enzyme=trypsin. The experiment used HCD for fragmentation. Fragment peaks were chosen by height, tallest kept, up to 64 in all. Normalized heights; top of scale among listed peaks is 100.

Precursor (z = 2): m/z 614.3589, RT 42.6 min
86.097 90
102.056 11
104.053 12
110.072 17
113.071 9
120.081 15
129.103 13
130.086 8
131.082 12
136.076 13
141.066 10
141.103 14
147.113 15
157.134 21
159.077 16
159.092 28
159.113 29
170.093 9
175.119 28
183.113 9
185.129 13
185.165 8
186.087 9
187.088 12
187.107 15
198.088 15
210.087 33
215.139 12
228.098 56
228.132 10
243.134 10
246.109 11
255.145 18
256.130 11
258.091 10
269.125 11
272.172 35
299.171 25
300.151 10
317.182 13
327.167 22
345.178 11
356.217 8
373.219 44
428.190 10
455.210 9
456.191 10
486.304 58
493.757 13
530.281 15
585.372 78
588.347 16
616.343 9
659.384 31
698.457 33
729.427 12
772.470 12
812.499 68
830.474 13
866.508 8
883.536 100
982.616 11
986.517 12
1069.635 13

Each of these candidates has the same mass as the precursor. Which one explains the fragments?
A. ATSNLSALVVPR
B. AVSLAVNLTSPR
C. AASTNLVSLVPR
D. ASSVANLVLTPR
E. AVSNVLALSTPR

D, ASSVANLVLTPR.

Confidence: confident, 99%
Peak identities: 883.536 (y8), 86.097 (immonium L/I), 585.372 (y5), 812.499 (y7), 486.304 (y4), 228.098 (b3-H2O), 373.219 (y3), 272.172 (y2), 698.457 (y6), 159.113 (int. SV-CO), 175.119 (y1), 299.171 (int. ANL), 327.167 (b4-H2O), 255.145 (y2-NH3), 159.077 (b2), 187.107 (int. SV), 317.182 (a4), 1069.635 (y10), 215.139 (int. LT), 131.082 (a2), 246.109 (b3), 345.178 (b4), 141.066 (b2-H2O), 186.087 (int. AN), 866.508 (y8-NH3)